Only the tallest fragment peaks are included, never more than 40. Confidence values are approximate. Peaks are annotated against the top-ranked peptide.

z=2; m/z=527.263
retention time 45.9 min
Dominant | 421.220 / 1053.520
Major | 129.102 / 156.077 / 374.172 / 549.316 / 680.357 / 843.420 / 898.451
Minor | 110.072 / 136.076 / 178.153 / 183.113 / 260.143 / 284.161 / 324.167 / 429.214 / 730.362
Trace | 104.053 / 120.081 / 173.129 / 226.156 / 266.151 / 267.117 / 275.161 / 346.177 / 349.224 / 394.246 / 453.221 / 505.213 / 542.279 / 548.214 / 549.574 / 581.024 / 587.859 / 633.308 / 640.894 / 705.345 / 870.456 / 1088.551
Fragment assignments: y1 +H 156.077, y3 +PA 324.167, y4 +P 421.220, y5 +K 549.316, y5(2+) 275.161, y6 +M 680.357, y7 +Y 843.420, b3 +(pyro)-QVY 374.172, b4 +M 505.213, b5 +K 633.308, b6 +P 730.362, b8 +PA 898.451, a2 183.113, a3 346.177, a8 870.456, p 1053.520, int KP 226.156, int MK 260.143, int PPA 266.151, int KPPA 394.246, immonium M 104.053, immonium H 110.072, immonium Y 136.076
Top hit: (pyro)-QVYMKPPAH, almost certain
Modifications: cyclisation to pyroglutamate on the N-terminus
Explained intensity: 82%
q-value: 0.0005
From protein: Vigilin (HDLBP, Q00341)
Residues: 1208-1216
Residues the ladder does not order: Q1-V2, P7-A8

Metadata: Sample: Homo sapiens. Experimental condition: strain: ECN90 beta-cell line; material: pancreatic beta cells; treatment: interferon-alpha; fraction: odd HPLC fractions pool. These are peptides measured without any protease digest. The measurements were made on Q Exactive HF.